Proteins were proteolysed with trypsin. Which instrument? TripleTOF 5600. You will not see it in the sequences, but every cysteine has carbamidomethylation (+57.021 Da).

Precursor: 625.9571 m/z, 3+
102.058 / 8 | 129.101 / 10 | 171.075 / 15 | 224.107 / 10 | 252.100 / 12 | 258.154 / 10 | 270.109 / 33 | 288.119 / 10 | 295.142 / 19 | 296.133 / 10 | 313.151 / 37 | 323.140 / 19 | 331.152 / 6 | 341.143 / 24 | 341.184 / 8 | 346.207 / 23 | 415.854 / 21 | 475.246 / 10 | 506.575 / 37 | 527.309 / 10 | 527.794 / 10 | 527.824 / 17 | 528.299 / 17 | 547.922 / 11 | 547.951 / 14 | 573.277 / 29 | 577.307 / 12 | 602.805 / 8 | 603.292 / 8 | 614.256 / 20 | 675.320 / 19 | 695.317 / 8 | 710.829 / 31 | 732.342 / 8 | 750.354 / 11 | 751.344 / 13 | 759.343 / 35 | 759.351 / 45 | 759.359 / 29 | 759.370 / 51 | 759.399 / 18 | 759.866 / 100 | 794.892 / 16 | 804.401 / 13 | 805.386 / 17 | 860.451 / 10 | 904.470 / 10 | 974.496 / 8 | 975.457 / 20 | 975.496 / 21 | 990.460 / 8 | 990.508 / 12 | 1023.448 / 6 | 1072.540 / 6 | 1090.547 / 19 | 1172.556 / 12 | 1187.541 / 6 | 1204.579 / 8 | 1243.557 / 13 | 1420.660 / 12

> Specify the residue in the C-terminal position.
Residue: lysine (K).

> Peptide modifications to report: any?
No, none.

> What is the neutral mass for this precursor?
1874.849 Da [(m/z − 1.00728) × 3].

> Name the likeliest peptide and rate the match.
EGTAPSENGETKAEEAQK, 0.99

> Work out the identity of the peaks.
[(129.101, "y1-H2O"), (270.109, "b3-H2O"), (288.119, "b3"), (341.143, "b4-H2O"), (346.207, "y3"), (475.246, "y4"), (602.805, "y11²⁺"), (675.320, "y6"), (710.829, "y13²⁺"), (750.354, "y14-H2O²⁺"), (759.359, "y14²⁺"), (794.892, "y15²⁺"), (904.470, "y8"), (1072.540, "y10-H2O"), (1090.547, "y10"), (1187.541, "y11-NH3"), (1204.579, "y11"), (1420.660, "y13")]